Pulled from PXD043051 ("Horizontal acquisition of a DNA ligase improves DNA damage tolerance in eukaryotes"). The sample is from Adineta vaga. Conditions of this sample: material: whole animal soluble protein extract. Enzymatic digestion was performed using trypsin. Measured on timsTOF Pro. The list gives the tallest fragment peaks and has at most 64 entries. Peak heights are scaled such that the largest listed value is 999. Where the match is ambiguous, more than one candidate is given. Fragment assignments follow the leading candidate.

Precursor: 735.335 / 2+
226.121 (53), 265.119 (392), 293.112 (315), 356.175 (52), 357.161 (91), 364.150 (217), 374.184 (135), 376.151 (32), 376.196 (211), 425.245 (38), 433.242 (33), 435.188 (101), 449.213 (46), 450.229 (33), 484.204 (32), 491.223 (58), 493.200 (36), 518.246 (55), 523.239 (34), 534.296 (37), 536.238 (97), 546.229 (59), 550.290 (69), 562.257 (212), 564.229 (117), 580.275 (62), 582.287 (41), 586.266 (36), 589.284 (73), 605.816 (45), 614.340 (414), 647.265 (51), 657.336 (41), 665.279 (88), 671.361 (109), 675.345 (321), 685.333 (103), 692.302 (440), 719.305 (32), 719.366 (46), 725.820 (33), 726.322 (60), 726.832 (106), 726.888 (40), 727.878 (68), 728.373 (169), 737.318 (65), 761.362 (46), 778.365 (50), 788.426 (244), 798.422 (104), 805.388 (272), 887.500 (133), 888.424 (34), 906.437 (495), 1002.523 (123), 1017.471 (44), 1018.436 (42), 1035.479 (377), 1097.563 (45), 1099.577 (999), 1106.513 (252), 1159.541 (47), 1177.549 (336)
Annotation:
265.119	a_2
293.112	b_2
364.150	b_3
435.188	b_4
449.213	y_4
518.246	y_9^2
536.238	a_5
546.229	b_5-H2O
564.229	b_5
580.275	y_11-H2O^2
589.284	y_11^2
647.265	b_6-H2O
665.279	b_6
692.302	y_6
726.322	p-H2O^2
726.832	p-NH3^2
778.365	b_7
805.388	y_7
888.424	y_8-H2O
906.437	y_8
1017.471	y_9-H2O
1018.436	y_9-NH3
1035.479	y_9
1106.513	y_10
1159.541	y_11-H2O
1177.549	y_11
Call: YEAAETLENC(+57.02)AAK
Reliability: 99%
Calculated monoisotopic mass: 1468.6504 Da
Explained intensity: 49%
Cleavages seen: 7 of 12
Precursor neutral mass: 1468.655 Da
Order not fixed by the main ion series: Y1-E2, E8-N9, C10-K13